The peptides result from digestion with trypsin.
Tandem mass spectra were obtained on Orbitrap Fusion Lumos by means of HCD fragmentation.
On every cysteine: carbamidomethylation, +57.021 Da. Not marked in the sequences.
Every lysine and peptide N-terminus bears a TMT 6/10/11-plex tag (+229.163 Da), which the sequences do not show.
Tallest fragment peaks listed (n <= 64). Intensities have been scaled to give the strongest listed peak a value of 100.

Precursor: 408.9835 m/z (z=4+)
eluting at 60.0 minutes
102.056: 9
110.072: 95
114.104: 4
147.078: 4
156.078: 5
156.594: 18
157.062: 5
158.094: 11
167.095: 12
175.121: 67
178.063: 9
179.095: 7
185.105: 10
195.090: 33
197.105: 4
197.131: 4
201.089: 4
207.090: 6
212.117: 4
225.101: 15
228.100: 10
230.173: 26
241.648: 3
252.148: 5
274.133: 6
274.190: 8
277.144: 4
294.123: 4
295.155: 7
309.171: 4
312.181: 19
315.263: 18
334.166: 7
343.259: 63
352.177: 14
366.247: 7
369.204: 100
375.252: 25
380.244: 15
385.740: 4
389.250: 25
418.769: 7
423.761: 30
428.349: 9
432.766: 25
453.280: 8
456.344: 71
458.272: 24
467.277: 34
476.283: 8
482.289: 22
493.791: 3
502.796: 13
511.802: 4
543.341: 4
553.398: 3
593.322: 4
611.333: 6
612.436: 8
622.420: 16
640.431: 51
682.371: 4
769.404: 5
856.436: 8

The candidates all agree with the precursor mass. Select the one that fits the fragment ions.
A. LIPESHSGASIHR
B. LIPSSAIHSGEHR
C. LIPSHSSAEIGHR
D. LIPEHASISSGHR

LIPSHSSAEIGHR, labeled C. Per candidate, the matched b and y ions number 6 for A, 7 for B, 19 for C and 8 for D.

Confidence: very strong
What each peak is: y1+ (175.12), y2+ (312.18), y2++ (156.59), y3+ (369.20), y3++ (185.11), y4+ (482.29), y4++ (241.65), y5+ (611.33), y6+ (682.37), y7+ (769.40), y8+ (856.44), b1+ (343.26), b2+ (456.34), b3+ (553.40), b4+ (640.43), b5++ (389.25), b6++ (432.77), b7++ (476.28), b8++ (511.80), y1-NH3+ (158.09), y2-NH3+ (295.16), y3-NH3+ (352.18), y5-H2O+ (593.32), b4-H2O+ (622.42), b5-H2O++ (380.24), b6-H2O++ (423.76), b7-H2O++ (467.28), b8-H2O++ (502.80), a1+ (315.26), a2+ (428.35), a4+ (612.44), internal-GH-CO (167.10), internal-GH (195.09), internal-SH-CO (197.11), internal-AE (201.09), internal-SH-H2O (207.09), internal-SH (225.10), immonium E (102.06), immonium H (110.07), tag ion (230.17)